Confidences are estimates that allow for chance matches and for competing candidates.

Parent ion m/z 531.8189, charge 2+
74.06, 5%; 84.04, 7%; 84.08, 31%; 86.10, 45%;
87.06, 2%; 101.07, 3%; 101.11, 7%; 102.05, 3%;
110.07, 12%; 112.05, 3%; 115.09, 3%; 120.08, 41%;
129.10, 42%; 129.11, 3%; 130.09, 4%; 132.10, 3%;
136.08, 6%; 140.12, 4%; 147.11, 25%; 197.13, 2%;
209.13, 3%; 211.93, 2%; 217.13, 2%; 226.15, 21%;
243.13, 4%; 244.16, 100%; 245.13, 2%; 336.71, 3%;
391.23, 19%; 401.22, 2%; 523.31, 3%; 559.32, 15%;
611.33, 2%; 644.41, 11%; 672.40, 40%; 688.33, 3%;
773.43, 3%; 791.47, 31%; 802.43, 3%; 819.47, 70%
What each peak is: T immonium (74.06), K-NH3 immonium (84.08), L/I immonium (86.10), K immonium (101.11), F immonium (120.08), y1-H2O (129.10), a1 (129.11), y1-NH3 (130.09), y1 (147.11), int. FP-CO (217.13), y2-H2O (226.15), y2 (244.16), int. FP (245.13), b6(2+) (336.71), y3 (391.23), b5 (559.32), a6 (644.41), b6 (672.40), a7 (791.47), b7 (819.47)
Likeliest peptide: RSTTIIFPK (0.95)
Modifications: none; Calculated mass: 1061.6233 Da; Precursor error: -0.1 ppm; Matched intensity: 88%; Neutral mass: 1061.623 Da; Residues the ladder does not order: R1-I5

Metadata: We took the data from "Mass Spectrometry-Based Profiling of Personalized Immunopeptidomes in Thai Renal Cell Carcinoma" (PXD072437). Taxon: Homo sapiens. Sample conditions: material: kidney tumour tissue; clinical group: renal cell carcinoma; extract: HLA class I immunopeptides (W6/32 immunoprecipitation); fraction: 2. Protease: none. The mass spectrometer used for acquisition was Q Exactive HF.